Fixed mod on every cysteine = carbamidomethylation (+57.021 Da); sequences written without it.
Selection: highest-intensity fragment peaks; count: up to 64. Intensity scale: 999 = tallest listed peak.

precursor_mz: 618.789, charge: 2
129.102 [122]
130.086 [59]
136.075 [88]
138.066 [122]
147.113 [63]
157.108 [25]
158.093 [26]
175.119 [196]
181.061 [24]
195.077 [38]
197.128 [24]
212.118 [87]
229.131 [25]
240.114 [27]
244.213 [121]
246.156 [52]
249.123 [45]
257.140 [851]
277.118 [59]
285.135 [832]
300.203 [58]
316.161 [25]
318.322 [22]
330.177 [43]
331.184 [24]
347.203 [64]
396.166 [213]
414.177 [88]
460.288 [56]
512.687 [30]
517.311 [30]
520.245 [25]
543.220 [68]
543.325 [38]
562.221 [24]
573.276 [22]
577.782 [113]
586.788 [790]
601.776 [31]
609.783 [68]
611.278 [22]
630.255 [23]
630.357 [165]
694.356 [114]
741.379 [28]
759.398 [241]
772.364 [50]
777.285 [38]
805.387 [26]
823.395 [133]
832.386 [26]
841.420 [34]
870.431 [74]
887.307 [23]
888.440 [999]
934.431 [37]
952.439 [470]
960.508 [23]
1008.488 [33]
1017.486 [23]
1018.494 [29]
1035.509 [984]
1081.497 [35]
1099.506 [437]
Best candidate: HFEESM[Oxidation]ITAR - 0.99
Chemical formula: C52H81N15O18S; Bonds covered: 9 of 9; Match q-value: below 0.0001; Protein's organism: Entamoeba histolytica; Order not fixed by the main ion series: none
Ion assignments:
- 888.440: y8-CH4SO+
- 1035.509: y9-CH4SO+
- 257.140: a2+
- 285.135: b2+
- 586.788: p-CH4SO++
- 952.439: y8+
- 1099.506: y9+
- 759.398: y7-CH4SO+
- 396.166: b3-H2O+
- 175.119: y1+
- 630.357: y6-CH4SO+
- 823.395: y7+
- 694.356: y6+
- 414.177: b3+
- 609.783: p-H2O++
- 543.220: b4+
- 347.203: y3+
- 277.118: int FE
- 460.288: y4+
- 246.156: y2+
- 249.123: int FE-CO
- 330.177: y3-NH3+
- 777.285: b6+
- 543.325: y5-CH4SO+
- 934.431: y8-H2O+
- 1081.497: y9-H2O+
- 158.093: y1-NH3+
- 805.387: y7-H2O+
- 157.108: y1-H2O+
- 229.131: y2-NH3+
- 630.255: b5+

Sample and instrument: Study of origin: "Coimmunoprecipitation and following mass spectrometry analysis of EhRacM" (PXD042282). The sample was taken from Entamoeba histolytica HM-1:IMSS. Recorded for this sample: strain: HM-1:IMSS; material: trophozoites; genotype: HA-EhRacM overexpression; treatment: DSP crosslinking; medium: BIS medium; extract: anti-HA co-immunoprecipitation eluate. The enzyme used for digestion was trypsin. The instrument used was Orbitrap Fusion Lumos.